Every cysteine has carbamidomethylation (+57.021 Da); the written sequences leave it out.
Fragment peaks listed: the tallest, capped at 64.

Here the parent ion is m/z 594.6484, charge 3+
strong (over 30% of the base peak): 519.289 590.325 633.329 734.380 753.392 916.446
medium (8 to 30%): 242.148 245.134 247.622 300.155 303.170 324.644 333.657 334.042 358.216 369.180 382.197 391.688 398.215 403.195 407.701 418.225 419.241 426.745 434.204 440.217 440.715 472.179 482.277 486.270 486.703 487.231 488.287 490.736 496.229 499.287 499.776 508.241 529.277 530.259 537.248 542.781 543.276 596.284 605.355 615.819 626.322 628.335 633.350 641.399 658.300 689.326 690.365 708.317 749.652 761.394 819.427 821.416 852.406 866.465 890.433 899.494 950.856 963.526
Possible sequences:
1) LMLAGFEGPIYATAATR - 99%
PTMs: none; Elemental formula: C81H128N20O23S; Matched intensity: 32%; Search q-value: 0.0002; Source protein: Metallo-beta-lactamase protein (CCNA_00854, A0A0H3C7Z2); Residues: 75-91; Organism: Caulobacter vibrioides; Measured neutral mass: 1780.923 Da
Ions assigned: {"y5": 519.289, "y6 +A": 590.325, "y7 +Y": 753.392, "y8 +I": 866.465, "y9 +P": 963.526, "b2 +LM": 245.134, "b3 +L": 358.216, "b5 +AG": 486.270, "b6 +F": 633.350, "b9 +EGP": 916.446, "int(LAG)": 242.148}

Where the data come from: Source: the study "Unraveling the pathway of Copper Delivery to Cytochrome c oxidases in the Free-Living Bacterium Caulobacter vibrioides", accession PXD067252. The sample material stems from Caulobacter vibrioides NA1000. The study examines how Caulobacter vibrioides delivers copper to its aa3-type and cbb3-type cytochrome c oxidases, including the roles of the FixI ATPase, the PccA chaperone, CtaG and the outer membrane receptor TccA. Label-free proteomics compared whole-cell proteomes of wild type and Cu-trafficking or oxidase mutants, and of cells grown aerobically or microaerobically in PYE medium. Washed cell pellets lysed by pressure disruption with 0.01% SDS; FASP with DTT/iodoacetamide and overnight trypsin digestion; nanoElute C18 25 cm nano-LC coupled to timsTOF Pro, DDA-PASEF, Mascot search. Conditions of this sample: strain: NA1000; material: whole cells. Digestion was done with trypsin. Data were collected on timsTOF Pro.